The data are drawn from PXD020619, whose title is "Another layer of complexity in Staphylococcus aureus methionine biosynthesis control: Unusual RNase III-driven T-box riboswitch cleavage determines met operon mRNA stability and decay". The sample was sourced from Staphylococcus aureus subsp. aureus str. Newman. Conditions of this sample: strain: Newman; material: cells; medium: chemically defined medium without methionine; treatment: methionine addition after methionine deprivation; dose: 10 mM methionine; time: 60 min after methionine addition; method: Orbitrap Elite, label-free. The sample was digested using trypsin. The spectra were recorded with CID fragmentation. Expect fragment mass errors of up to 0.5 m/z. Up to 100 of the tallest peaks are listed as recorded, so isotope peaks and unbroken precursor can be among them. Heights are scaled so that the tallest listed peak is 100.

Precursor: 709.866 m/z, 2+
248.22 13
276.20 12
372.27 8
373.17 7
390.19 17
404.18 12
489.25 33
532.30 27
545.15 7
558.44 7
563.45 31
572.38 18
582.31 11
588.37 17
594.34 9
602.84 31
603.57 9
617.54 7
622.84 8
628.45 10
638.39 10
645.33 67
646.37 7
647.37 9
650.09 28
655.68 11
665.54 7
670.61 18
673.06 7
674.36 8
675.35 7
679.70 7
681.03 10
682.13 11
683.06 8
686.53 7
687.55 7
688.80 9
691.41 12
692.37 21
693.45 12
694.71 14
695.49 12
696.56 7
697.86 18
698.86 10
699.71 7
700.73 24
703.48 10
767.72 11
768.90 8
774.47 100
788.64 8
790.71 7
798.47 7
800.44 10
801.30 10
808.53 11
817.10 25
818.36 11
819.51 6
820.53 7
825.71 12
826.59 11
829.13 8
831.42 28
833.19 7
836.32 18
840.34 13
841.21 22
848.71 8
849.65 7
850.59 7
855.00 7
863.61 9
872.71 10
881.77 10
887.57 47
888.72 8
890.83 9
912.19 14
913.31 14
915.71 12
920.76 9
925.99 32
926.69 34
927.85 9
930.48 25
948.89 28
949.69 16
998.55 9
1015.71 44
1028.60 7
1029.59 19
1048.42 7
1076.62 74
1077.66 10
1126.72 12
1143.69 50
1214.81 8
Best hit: [Carbamidomethyl]-FAQQIADVVQDK
Estimated confidence: medium
Assignments:
ion	m/z
a2	248.22
b2	276.20
y3-H2O	372.27
y3	390.19
b3	404.18
y4	489.25
b4	532.30
y10-H2O++	563.45
y10++	572.38
y5	588.37
a5	617.54
b5-NH3	628.45
b5	645.33
b5 13C	646.37
y6	703.48
y7	774.47
b7	831.42
y8	887.57
y8 13C	888.72
b8	930.48
y9-NH3	998.55
y9	1015.71
b9	1029.59
y10	1143.69
y11	1214.81